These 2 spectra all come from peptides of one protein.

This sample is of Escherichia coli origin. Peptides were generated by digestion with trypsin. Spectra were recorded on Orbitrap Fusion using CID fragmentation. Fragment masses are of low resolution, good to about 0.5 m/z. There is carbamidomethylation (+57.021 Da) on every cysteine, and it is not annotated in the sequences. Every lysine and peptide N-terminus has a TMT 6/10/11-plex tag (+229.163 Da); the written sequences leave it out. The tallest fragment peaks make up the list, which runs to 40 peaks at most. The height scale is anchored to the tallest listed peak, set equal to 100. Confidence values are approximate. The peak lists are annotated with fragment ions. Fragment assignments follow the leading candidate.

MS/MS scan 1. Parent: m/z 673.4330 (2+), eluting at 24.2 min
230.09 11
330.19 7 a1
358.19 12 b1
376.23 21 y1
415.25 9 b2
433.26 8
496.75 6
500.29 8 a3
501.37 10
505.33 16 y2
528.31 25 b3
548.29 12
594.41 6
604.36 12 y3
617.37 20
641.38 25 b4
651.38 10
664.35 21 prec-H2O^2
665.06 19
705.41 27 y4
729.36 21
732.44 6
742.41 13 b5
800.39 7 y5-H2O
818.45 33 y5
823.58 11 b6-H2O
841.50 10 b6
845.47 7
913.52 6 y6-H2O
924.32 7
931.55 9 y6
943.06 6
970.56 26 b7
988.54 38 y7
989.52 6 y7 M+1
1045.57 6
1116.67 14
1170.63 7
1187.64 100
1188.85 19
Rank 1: QGLLTVEK
Reliability: very high, 99%
Other possibilities: nothing close

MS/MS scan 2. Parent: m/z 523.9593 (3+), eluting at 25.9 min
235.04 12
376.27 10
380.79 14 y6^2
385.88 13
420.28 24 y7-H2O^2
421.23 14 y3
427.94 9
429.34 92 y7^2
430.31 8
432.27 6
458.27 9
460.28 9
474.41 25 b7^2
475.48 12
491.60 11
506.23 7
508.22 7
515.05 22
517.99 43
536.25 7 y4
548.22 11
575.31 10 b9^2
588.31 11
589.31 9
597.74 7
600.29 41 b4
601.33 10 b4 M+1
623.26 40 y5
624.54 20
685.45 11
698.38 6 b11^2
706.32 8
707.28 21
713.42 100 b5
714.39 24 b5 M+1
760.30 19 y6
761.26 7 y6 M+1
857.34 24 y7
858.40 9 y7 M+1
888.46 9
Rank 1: EALGLPHSDVFR
Reliability: very high, 99%
Other possibilities: nothing close

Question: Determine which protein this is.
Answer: Aconitate hydratase B (acnB, P36683).

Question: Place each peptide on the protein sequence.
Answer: EALGLPHSDVFR (359-370), QGLLTVEK (560-567).

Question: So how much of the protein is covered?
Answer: The covered part amounts to 20 of 865 residues (2%).